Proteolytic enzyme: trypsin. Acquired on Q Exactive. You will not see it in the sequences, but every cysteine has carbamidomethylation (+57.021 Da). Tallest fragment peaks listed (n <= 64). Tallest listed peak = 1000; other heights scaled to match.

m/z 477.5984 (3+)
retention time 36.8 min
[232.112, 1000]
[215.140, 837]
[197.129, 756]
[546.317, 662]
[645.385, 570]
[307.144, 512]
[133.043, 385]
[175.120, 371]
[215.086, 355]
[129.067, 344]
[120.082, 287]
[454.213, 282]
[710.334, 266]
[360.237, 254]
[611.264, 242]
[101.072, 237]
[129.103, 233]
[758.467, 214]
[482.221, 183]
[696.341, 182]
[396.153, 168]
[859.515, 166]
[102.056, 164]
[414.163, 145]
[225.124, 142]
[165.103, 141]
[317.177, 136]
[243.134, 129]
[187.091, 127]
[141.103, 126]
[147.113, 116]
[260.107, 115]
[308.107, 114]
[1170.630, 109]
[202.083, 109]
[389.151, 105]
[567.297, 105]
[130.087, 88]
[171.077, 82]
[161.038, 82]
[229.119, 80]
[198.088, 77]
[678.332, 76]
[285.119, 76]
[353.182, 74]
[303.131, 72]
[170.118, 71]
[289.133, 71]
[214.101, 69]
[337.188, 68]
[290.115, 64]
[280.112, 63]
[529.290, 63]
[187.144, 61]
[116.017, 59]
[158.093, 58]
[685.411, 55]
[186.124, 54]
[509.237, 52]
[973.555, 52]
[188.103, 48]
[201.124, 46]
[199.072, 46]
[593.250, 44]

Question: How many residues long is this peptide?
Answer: 12 residues in total.

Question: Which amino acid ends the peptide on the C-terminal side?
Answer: Arginine, R.

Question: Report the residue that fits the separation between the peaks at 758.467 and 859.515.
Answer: For a gap of 101.048, the match is threonine (T), with residue mass 101.048.

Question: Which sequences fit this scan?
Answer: EIQSNTLVWGKR
Probability: 0.99

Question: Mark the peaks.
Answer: 101.072 = Q immonium; 102.056 = a(1); 158.093 = y(1)-NH3; 175.120 = y(1); 215.140 = a(2); 225.124 = b(2)-H2O; 243.134 = b(2); 285.119 = SNT-H2O internal; 303.131 = SNT internal; 353.182 = b(3)-H2O; 360.237 = y(3); 529.290 = y(4)-NH3; 546.317 = y(4); 645.385 = y(5); 758.467 = y(6); 859.515 = y(7); 973.555 = y(8); 1170.630 = y(10)-H2O

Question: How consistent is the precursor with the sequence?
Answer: The error is +3.9 ppm relative to the theoretical m/z of 477.5965.

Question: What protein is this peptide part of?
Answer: ABC transporter substrate-binding protein PnrA-like domain-containing protein (HMPREF9195_01189, A0AA87NRV4, Treponema medium), residues 284 to 295.

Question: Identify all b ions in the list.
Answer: b2.